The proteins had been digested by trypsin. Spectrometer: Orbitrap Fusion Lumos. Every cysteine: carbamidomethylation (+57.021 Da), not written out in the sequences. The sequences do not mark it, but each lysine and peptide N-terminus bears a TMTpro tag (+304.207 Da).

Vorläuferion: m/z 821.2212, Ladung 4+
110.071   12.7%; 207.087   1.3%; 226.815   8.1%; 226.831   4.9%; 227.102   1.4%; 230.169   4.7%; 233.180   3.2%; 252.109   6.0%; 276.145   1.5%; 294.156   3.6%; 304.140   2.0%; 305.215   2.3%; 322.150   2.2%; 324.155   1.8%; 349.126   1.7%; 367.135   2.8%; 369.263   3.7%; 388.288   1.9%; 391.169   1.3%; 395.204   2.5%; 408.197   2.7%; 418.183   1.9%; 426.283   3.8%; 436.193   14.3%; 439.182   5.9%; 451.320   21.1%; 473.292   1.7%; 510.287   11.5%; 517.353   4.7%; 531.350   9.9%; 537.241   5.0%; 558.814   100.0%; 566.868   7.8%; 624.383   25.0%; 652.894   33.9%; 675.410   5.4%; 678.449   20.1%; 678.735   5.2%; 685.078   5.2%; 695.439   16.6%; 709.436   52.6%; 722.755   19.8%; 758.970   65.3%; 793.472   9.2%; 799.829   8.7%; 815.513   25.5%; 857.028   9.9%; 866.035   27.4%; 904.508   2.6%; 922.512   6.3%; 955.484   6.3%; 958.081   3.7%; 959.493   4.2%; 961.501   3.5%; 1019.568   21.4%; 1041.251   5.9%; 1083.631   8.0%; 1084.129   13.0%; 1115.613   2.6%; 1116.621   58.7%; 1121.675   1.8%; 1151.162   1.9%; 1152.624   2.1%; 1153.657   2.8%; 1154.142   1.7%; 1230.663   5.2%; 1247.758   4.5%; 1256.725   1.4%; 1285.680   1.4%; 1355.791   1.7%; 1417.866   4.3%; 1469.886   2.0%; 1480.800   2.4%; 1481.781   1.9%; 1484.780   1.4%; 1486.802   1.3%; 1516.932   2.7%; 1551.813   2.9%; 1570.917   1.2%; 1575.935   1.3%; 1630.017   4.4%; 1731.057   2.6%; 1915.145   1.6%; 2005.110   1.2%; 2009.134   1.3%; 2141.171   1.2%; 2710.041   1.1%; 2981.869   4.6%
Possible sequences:
#1 KGGPLADGIVITPSHNPPEDGGIK [0.99]
Mods: only the fixed ones
Elemental formula: C128[13C]21H244N32[15N]6O43
Calculated monoisotopic mass: 3280.8601 Da
Mass error: -1.3 ppm
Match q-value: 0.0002
Measured neutral mass: 3280.856 Da
Residues the ladder does not order: P4-L5, P13-S14, G21-I23
Annotated peaks:
mz,ion
558.814,y8++
758.970,b10++
1116.621,y8
709.436,b9++
652.894,b8++
866.035,b12++
815.513,b11++
624.383,b7++
1019.568,y7
451.320,y1
678.449,y4
722.755,b16+++
436.193,internal PSHN
1084.129,b16++ 13C
110.071,H immonium
510.287,y7++
857.028,b12-H2O++
531.350,b5++
793.472,y5
1083.631,b16++
566.868,b6++
922.512,y6
252.109,internal HN
439.182,internal PPED
1230.663,y9
1247.758,b7
1630.017,b11
1417.866,b9
426.283,b3++
369.263,b1++
958.081,b14++
1551.813,y12
1516.932,b10
1731.057,b12
904.508,y6-H2O
305.215,tag ion
322.150,internal PSH
304.140,internal PSH-H2O
324.155,internal PPE
1915.145,b14
227.102,internal PE